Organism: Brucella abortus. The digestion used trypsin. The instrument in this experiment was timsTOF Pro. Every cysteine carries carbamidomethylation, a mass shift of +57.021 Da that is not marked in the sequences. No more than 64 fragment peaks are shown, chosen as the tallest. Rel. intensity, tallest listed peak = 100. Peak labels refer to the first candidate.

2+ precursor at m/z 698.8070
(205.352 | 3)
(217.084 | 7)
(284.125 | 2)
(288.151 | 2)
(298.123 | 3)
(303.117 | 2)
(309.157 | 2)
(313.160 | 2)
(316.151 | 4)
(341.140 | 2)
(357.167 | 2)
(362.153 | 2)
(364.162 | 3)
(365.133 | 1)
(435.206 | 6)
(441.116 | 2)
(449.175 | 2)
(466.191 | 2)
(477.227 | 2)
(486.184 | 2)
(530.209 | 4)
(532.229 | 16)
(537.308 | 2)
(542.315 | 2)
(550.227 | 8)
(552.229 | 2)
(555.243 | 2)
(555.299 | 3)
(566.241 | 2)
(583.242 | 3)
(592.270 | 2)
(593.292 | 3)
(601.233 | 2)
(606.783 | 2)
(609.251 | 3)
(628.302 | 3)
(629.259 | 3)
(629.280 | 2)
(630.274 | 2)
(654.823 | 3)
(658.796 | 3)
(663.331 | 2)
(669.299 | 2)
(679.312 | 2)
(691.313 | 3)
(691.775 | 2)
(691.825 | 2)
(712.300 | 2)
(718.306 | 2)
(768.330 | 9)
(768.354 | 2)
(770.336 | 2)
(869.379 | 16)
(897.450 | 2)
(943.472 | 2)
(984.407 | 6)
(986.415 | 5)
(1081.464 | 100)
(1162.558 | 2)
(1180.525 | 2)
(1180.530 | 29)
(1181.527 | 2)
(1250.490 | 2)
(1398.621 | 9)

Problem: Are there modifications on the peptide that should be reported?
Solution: None.

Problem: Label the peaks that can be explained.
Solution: b2 at 217.084, a3 at 288.151, b3 at 316.151, y3 at 364.162, y4 at 435.206, y10-18^2+ at 532.229, y5 at 550.227, b6 at 629.280, y7 at 768.330, y8 at 869.379, y9 at 984.407, y10 at 1081.464, y11 at 1180.530, y11 M+1 at 1181.527, b12 at 1250.490

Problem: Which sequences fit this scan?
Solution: TDVPDTAFDACGK 99%

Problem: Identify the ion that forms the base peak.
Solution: m/z 1081.464 is y10: the last 10 residues (PDTAFDACGK), charge 1+.

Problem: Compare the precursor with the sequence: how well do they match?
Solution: With a calculated m/z of 698.8061, the error comes to +1.3 ppm.